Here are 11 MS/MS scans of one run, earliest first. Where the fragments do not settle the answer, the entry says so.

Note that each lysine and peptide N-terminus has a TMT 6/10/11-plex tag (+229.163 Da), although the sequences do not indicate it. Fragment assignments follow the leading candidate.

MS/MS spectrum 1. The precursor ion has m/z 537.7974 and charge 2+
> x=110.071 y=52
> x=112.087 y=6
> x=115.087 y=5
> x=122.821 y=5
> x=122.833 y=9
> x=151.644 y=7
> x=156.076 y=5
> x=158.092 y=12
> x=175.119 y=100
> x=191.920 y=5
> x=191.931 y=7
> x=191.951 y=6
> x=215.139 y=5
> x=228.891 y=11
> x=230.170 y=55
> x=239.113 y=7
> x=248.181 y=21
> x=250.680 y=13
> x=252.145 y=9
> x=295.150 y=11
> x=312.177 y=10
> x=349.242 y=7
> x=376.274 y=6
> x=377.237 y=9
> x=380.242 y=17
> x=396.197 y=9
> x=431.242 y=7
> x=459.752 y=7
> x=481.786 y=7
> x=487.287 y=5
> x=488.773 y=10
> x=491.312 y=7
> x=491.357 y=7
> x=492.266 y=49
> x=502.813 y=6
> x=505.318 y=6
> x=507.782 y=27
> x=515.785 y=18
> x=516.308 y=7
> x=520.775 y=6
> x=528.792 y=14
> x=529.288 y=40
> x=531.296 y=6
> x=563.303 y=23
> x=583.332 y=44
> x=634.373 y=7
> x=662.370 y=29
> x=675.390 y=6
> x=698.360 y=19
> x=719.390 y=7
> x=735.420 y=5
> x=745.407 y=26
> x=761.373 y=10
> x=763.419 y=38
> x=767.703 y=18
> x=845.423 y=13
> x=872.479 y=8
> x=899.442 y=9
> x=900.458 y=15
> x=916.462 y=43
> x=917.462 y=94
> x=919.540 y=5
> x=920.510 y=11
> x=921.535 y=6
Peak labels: {"y1 +R": 175.119, "y2 +H": 312.177, "y5 +AVT": 583.332, "y6 +D": 698.360, "b1 +F": 377.237, "b2 +D": 492.266, "b3 +A": 563.303, "b4 +V": 662.370, "b5 +T": 763.419, "y1-17": 158.092, "y2-17": 295.150, "y3-17": 396.197, "b5-18": 745.407, "a1": 349.242, "a4": 634.373, "a5": 735.420, "parent-18^2+": 528.792, "parent-17^2+": 529.288, "internal TH": 239.113, "imm H": 110.071, "imm R-17": 112.087, "whole tag": 230.170}
Peptide call: FDAVTHR - 0.90
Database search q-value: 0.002
From protein: Beta-glucuronidase (uidA, A0A7Y7QF62)

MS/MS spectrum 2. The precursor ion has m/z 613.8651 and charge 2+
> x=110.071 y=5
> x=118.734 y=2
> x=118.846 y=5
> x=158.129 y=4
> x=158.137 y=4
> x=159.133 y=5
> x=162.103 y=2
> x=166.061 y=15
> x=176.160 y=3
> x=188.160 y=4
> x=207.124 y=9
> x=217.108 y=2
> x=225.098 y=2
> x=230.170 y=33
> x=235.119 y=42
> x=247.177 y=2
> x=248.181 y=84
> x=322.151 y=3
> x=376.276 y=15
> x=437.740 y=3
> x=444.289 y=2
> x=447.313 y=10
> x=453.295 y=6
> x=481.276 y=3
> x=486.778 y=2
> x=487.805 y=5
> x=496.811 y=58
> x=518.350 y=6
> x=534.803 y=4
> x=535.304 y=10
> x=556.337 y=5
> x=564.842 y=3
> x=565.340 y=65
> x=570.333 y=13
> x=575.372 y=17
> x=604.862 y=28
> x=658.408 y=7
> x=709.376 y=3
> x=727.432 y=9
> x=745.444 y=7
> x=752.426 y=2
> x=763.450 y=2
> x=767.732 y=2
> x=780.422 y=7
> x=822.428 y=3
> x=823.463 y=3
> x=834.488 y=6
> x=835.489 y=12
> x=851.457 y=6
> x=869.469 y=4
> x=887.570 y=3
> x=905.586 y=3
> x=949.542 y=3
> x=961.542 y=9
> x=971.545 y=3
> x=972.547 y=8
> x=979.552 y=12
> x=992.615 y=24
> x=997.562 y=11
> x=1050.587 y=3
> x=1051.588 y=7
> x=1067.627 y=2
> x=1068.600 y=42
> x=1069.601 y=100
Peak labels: -
Peptide call: no confident match

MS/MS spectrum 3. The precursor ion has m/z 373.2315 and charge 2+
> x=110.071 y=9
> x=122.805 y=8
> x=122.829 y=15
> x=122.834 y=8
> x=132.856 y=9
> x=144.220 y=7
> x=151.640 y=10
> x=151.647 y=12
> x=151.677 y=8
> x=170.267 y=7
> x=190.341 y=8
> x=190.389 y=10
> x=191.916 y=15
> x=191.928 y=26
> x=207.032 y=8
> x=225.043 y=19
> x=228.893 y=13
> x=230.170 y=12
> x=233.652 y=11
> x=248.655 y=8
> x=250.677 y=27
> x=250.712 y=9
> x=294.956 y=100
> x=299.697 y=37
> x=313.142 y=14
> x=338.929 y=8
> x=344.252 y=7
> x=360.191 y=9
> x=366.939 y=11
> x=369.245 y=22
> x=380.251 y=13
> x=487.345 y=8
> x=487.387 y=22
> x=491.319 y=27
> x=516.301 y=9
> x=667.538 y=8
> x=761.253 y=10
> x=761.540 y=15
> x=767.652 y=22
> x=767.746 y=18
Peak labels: -
Peptide call: unidentified

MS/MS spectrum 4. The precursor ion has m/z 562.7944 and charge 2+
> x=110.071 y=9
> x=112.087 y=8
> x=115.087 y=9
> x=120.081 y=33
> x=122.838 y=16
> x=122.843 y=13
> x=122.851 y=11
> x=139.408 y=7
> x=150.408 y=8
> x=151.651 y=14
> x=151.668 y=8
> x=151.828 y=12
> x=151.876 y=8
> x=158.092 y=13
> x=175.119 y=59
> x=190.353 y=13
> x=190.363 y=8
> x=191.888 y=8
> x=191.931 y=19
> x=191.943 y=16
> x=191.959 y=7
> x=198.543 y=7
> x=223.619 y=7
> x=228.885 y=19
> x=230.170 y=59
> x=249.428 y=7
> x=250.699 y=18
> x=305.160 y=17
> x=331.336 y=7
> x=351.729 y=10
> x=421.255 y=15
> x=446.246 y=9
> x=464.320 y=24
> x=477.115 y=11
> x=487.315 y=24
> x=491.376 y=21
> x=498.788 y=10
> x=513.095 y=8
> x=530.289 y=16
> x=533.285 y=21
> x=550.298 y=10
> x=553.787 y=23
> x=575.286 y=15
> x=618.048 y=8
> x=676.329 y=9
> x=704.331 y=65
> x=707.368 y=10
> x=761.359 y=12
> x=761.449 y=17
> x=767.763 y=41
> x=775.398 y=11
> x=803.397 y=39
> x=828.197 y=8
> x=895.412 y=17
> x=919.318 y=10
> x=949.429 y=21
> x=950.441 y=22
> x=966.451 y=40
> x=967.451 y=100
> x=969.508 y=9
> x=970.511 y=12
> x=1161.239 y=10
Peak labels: {"y1 +R": 175.119, "y3 +VF": 421.255, "y4 +E": 550.298, "b2 +SE": 446.246, "b3 +E": 575.286, "b4 +E": 704.331, "b5 +V": 803.397, "y1-17": 158.092, "y2-17": 305.160, "a5": 775.398, "parent-18^2+": 553.787, "imm R-17": 112.087, "imm F": 120.081, "whole tag": 230.170}
Peptide call: SEEEVFR - 0.65; or none of these - 0.35

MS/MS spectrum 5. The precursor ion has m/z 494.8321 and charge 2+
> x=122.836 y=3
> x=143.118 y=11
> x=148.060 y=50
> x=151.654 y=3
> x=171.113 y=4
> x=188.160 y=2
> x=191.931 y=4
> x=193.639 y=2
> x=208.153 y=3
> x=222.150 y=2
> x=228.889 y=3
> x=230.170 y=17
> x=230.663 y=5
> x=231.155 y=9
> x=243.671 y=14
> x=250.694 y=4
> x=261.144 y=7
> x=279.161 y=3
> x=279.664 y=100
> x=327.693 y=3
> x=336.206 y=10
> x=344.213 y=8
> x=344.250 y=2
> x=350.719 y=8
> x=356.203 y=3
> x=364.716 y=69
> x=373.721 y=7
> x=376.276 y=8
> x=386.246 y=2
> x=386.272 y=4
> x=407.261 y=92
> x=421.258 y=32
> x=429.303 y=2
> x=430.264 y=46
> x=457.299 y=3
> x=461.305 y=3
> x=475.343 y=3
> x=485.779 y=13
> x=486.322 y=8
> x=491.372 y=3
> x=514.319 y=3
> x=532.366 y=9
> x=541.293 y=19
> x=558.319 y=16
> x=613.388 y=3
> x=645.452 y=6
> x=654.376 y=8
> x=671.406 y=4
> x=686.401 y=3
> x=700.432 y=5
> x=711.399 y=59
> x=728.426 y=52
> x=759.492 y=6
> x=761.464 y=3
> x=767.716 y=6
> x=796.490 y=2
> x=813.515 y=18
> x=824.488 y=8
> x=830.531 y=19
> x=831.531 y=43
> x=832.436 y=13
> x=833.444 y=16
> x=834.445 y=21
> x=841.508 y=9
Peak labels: -
Peptide call: no reliable match

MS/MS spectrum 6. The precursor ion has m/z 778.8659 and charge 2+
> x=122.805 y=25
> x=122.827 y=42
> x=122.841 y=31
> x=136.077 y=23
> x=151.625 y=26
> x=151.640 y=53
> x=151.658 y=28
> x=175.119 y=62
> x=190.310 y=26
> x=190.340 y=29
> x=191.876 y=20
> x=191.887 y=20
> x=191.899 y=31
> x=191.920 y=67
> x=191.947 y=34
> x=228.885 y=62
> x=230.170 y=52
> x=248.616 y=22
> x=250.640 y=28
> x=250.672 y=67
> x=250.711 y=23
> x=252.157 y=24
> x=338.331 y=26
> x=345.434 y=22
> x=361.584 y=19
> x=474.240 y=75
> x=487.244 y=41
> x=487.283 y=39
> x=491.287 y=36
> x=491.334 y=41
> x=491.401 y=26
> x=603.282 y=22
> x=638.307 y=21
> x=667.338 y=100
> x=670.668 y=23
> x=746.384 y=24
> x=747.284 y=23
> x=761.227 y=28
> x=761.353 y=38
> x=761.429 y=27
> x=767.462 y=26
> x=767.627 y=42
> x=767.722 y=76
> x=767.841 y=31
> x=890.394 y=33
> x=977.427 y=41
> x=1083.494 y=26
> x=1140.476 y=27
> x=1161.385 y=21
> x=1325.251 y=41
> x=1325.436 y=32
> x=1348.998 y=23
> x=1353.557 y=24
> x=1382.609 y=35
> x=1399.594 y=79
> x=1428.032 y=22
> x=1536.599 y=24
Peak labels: {"y1 +R": 175.119, "y5": 667.338, "y9": 1083.494, "b2 +ED": 474.240, "b3 +E": 603.282, "b6 +TAD": 890.394, "b7 +S": 977.427, "b10 +YIE": 1382.609, "imm Y": 136.077, "whole tag": 230.170}
Peptide call: EDETADSYIER - 0.70; or none of these - 0.30

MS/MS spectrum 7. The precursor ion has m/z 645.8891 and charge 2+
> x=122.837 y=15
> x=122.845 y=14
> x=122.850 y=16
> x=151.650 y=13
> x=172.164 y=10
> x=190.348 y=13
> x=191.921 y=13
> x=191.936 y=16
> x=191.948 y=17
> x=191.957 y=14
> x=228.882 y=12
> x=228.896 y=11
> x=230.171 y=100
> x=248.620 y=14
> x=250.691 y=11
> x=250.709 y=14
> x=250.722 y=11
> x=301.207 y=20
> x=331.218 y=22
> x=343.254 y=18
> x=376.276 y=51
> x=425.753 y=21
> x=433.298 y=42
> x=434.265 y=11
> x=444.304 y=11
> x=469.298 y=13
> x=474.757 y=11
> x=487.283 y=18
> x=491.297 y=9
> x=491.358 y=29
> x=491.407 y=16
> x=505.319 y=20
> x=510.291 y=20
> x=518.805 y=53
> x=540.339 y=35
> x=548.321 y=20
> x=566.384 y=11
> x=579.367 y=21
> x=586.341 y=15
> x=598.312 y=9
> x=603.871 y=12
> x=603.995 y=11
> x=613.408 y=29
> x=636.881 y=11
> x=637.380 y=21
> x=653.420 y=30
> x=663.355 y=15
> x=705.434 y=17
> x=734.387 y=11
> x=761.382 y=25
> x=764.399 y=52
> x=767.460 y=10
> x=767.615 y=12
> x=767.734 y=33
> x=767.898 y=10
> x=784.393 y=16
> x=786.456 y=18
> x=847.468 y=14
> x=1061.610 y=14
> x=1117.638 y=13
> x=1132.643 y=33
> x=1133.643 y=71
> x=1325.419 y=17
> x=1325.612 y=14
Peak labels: {"y1 +K": 376.276, "y2 +E": 505.319, "y4 +ND": 734.387, "y5 +L": 847.468, "b1 +T": 331.218, "b2 +L": 444.304, "b5 +LND": 786.456, "b4-18": 653.420, "parent-18^2+": 636.881, "parent-17^2+": 637.380, "whole tag": 230.171}
Peptide call: TLLNDEK - 0.65; or none of these - 0.35

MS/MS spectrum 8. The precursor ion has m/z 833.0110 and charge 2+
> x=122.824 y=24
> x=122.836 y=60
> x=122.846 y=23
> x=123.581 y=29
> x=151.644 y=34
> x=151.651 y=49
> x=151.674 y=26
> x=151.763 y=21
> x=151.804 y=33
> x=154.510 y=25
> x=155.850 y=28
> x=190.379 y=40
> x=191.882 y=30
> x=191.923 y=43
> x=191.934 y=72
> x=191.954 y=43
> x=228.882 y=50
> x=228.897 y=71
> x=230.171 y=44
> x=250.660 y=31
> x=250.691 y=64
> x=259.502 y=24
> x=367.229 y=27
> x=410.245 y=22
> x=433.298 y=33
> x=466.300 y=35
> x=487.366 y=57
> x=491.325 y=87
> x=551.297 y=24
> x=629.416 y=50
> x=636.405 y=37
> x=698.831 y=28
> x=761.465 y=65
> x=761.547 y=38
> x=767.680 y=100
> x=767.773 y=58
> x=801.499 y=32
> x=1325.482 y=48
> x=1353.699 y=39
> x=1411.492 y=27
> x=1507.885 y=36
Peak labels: {"y2 +GK": 433.298, "y4 +PV": 629.416, "y6 +AT": 801.499, "b1 +H": 367.229, "b2 +V": 466.300, "b4 +VA": 636.405, "whole tag": 230.171}
Peptide call: HVVAIDATPVGK - 0.85; or none of these - 0.15
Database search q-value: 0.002

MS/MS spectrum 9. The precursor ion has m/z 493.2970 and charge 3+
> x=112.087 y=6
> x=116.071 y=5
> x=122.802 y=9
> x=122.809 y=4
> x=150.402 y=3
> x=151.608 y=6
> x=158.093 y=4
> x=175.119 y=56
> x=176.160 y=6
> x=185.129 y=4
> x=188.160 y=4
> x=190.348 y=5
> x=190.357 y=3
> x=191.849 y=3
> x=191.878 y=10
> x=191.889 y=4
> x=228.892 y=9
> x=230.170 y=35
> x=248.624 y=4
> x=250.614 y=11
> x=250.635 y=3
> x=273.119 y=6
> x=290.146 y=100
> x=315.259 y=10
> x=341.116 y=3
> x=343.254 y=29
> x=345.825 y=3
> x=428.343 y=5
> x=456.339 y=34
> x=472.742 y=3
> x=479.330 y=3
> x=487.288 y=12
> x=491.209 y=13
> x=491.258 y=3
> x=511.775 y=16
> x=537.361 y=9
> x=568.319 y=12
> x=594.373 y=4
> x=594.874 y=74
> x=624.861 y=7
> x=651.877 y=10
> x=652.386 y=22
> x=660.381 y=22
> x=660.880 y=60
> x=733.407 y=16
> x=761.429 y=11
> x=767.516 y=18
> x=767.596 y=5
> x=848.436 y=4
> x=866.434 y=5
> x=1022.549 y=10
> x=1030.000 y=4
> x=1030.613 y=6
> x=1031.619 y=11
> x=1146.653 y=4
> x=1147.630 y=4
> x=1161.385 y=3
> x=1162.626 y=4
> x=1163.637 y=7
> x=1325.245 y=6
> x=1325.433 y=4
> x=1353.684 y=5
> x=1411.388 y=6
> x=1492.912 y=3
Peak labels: {"y1 +R": 175.119, "y2 +D": 290.146, "y6": 1022.549, "y6^2+": 511.775, "y7^2+ +I": 568.319, "b1 +L": 343.254, "b2 +I": 456.339, "b5^2+ +PYK": 537.361, "b6^2+ +D": 594.874, "b7^2+ +D": 652.386, "y1-17": 158.093, "y2-17": 273.119, "a1": 315.259, "a2": 428.343, "internal PYKD": 733.407, "internal PYKDD": 848.436, "imm R-17": 112.087, "whole tag": 230.170}
Peptide call: LIPYKDDR - 0.75; or none of these - 0.25

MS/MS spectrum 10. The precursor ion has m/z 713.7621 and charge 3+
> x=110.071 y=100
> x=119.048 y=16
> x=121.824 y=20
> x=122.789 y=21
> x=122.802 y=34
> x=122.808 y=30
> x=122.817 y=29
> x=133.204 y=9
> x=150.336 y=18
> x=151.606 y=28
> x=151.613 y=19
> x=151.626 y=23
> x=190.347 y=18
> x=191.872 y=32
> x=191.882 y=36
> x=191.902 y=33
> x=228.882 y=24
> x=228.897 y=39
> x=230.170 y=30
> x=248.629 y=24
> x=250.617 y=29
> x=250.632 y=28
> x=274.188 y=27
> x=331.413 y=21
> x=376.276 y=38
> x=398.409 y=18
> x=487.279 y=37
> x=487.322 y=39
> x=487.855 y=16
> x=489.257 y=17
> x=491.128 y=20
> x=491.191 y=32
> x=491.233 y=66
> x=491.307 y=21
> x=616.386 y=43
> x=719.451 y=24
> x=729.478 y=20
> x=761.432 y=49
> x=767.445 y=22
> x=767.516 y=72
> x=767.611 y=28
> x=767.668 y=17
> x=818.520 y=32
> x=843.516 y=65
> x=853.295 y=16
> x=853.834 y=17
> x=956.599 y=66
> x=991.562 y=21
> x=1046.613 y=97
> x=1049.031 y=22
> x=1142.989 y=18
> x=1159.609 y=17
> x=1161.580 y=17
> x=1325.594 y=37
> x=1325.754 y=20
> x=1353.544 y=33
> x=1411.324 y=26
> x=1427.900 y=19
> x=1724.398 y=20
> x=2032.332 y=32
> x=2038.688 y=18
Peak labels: {"y1 +K": 376.276, "y4 +ETL": 719.451, "y5 +V": 818.520, "y7 +PM": 1046.613, "b4": 616.386, "b5 +I": 729.478, "b6 +N": 843.516, "b7 +L": 956.599, "imm H": 110.071, "whole tag": 230.170}
Peptide call: SLSVINLHPMVETLK - 0.95
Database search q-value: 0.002

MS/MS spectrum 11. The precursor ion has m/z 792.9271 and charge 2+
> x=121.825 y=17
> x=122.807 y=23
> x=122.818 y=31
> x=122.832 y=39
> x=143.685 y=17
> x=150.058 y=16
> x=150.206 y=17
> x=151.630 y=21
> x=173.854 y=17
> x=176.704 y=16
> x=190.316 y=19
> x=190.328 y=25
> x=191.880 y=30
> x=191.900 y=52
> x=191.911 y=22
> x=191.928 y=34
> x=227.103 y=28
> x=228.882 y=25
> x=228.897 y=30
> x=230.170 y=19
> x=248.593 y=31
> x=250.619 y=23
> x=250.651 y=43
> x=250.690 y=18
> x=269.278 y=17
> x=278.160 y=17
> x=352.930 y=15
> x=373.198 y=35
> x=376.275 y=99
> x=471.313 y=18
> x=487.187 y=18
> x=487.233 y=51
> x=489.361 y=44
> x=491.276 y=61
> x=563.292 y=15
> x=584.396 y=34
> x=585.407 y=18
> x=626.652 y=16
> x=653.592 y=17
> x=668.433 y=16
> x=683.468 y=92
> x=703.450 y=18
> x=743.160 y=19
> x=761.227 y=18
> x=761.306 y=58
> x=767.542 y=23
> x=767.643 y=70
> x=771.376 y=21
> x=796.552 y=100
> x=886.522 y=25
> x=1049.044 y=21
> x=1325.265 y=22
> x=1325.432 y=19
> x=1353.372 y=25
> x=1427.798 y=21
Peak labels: -
Peptide call: no confident match

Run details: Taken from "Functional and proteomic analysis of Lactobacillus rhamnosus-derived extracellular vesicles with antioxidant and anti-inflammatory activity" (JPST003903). The sample was obtained from Lacticaseibacillus rhamnosus. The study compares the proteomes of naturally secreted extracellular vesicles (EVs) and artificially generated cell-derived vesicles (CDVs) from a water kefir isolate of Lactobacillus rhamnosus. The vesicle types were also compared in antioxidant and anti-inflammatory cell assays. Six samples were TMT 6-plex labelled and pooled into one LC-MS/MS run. Sample conditions: strain: BS-Pro-8 (KCTC 15876BP); material: bacterial vesicles (extracellular vesicles and cell-derived vesicles, pooled); method: TMT 6-plex, nano-LC C18, Orbitrap Exploris 480; tmt channels: extracellular vesicles and cell-derived vesicles. Protease used: trypsin. MS2 fragmentation method: HCD.